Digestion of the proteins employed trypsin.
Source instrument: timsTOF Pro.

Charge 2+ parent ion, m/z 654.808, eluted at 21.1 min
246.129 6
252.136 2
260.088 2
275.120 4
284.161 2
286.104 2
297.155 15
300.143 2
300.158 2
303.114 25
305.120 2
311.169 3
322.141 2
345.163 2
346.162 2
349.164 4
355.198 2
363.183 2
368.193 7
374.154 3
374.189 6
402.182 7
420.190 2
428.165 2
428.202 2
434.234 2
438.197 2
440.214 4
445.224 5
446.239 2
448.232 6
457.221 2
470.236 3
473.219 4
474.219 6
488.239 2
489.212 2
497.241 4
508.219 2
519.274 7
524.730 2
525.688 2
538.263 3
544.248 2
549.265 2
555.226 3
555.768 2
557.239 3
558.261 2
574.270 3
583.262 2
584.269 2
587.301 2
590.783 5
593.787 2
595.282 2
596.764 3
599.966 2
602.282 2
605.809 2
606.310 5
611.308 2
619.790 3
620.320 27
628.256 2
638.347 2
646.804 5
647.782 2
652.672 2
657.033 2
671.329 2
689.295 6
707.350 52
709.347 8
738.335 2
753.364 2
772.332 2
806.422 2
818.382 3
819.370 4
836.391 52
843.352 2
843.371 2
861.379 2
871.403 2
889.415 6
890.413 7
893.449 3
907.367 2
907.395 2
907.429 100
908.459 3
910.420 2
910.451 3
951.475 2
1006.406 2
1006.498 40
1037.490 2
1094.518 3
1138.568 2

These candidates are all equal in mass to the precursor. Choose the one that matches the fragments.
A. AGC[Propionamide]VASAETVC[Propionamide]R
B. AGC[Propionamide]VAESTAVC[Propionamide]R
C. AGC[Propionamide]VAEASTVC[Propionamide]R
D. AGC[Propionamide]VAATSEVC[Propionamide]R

Result: B, AGC[Propionamide]VAESTAVC[Propionamide]R.

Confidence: 99%
Peaks accounted for:
- a3, 275.12
- int VAE, 300.16
- b3, 303.11
- y2, 349.16
- a4, 374.19
- b4, 402.18
- a5, 445.22
- y3, 448.23
- b5, 473.22
- y4, 519.27
- y10²⁺, 590.78
- y5, 620.32
- b7, 689.30
- y6, 707.35
- b8-H2O, 772.33
- y7-H2O, 818.38
- y7-NH3, 819.37
- y7, 836.39
- b9-H2O, 843.37
- b9, 861.38
- y8-H2O, 889.42
- y8-NH3, 890.41
- y8, 907.43
- y9, 1006.50